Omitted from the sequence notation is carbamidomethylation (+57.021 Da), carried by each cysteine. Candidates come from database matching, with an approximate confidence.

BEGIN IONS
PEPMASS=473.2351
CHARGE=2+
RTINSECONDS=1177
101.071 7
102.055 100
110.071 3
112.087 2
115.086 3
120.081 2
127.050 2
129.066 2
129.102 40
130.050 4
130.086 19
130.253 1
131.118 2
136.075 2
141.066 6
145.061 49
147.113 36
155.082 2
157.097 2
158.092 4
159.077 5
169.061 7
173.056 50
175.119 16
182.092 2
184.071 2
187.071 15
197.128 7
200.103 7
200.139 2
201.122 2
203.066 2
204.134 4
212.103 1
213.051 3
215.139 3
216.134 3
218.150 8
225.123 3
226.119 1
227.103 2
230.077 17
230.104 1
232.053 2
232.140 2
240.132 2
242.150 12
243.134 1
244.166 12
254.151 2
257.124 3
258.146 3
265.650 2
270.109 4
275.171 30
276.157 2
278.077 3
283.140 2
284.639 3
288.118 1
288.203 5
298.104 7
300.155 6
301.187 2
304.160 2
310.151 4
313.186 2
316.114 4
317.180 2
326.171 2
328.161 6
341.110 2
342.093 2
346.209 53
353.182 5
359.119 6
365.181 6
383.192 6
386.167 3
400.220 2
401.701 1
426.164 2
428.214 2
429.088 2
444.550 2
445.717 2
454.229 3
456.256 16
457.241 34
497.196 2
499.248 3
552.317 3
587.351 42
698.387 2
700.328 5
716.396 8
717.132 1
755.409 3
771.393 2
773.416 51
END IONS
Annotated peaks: 147.113 y1 | 218.150 y2 | 275.171 y3 | 346.209 y4 | 587.351 y6 | 716.396 y7 | 773.416 y8 | 173.056 b1 | 230.077 b2 | 359.119 b3 | 129.102 y1-H2O | 130.086 y1-NH3 | 200.139 y2-H2O | 201.122 y2-NH3 | 258.146 y3-NH3 | 457.241 y5-NH3 | 698.387 y7-H2O | 755.409 y8-H2O | 341.110 b3-H2O | 145.061 a1 | 129.066 AG internal | 159.077 GE-CO internal | 169.061 GE-H2O internal | 187.071 GE internal | 200.103 QA internal | 215.139 EI-CO internal | 225.123 EI-H2O internal | 242.150 IQ internal | 243.134 EI internal | 257.124 QAG internal | 300.155 GEI internal | 313.186 IQA internal | 328.161 QAGA internal | 428.214 GEIQ internal | 101.071 imm(Q) | 102.055 imm(E)
ID: [Carbamyl]-EGEIQAGAK
Match probability: 99%
Modifications: carbamylation on the N-terminus | Formula: C38H64N12O16 | Monoisotopic mass: 944.4563 Da | Precursor error: -0.7 ppm | Matched intensity: 75% | Bonds covered: 7 of 8 | Protein's organism: Homo sapiens | Stretches of unproven order: I4-Q5

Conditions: organism=Homo sapiens. Sample conditions: clinical group: histologically normal; time: adult; material: adrenal gland; extract: basic reversed-phase peptide fractionation; method: basic reversed-phase fractionation, LTQ Orbitrap Velos; fraction: 13. The digest was prepared with trypsin. Fragmentation by HCD.